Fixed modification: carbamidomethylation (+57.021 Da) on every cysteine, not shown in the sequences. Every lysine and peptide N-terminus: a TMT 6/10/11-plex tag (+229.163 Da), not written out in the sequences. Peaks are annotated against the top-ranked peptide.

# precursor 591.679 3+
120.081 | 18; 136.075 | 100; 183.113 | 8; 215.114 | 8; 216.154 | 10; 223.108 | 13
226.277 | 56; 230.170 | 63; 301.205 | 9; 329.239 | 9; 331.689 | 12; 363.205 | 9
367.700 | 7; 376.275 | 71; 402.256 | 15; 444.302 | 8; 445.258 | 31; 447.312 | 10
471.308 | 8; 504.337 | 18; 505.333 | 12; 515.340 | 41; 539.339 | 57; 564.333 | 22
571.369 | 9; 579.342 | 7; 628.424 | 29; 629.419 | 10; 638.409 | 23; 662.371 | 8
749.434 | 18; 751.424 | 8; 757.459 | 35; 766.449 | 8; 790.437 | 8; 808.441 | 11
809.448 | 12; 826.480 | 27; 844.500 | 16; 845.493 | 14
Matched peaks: 376.275 -> y1 +K; 539.339 -> y2 +Y; 638.409 -> y3 +V; 301.205 -> b1 +A; 402.256 -> b2 +T; 515.340 -> b3 +L; 628.424 -> b4 +L; 757.459 -> b5 +E; 844.500 -> b6 +S; 749.434 -> y4-17; 826.480 -> b6-18; 136.075 -> Y immonium; 230.170 -> intact tag
Match: ATLLESYQVYK
Estimated probability: 99%
Runners-up: none
Formula: C77[13C]8H135N15[15N]2O23; Calculated monoisotopic mass: 1772.0126 Da; Bond coverage: 9 of 10; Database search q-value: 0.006; Source protein: Arginyl-tRNA--protein transferase 1 (ATE1, O95260); Position in protein: 286-296; Protein's organism: Homo sapiens; Neutral mass: 1772.015 Da; Order not shown by the fragments: Y7-Q8

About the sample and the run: Sample species: Homo sapiens. Sample conditions: strain: SaOS-2; material: osteosarcoma cells; tmt mix: MST4 overexpression and empty vector control, three replicates each. The digestion used trypsin. Acquisition details: instrument Orbitrap Fusion, fragmentation HCD.